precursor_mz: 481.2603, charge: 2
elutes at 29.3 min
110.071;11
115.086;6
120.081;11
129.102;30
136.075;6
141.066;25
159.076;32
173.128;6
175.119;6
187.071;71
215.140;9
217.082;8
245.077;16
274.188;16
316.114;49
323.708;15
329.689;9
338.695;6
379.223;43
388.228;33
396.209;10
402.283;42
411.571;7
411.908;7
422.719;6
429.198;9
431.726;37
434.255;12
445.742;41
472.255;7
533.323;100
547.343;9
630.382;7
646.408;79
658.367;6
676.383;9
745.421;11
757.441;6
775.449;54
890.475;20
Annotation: y2 +RV = 274.188 | y3 +K = 402.283 | y4 +M = 533.323 | y5 +L = 646.408 | y5^2+ = 323.708 | y6 +E = 775.449 | y6^2+ = 388.228 | y7 +D = 890.475 | y7^2+ = 445.742 | b2 +AD = 187.071 | b3 +E = 316.114 | b4 +L = 429.198 | b7^2+ +MKR = 422.719 | y6-H2O = 757.441 | y6-H2O^2+ = 379.223 | a2 = 159.076 | p-H2O^2+ = 472.255 | internal-DE-CO = 217.082 | internal-DE = 245.077
Best hit: ADELMKRV - secure
Precursor mass error: -0.2 ppm
Matched intensity: 73%
Bond coverage: 7 of 7
From protein: Glucose-6-phosphate 1-dehydrogenase (G6PD, P11413)
Taxon: Homo sapiens
Precursor neutral mass: 960.506 Da
Residues whose order the peaks leave open: none

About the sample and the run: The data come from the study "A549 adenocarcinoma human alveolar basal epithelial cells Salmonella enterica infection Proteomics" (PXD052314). Species listed for the study: Escherichia coli and Homo sapiens. Conditions of this sample: strain: A549; material: cells. No digest: the peptides were measured without adding a protease. The mass spectrometer used was Orbitrap Exploris 480, with HCD as the fragmentation method.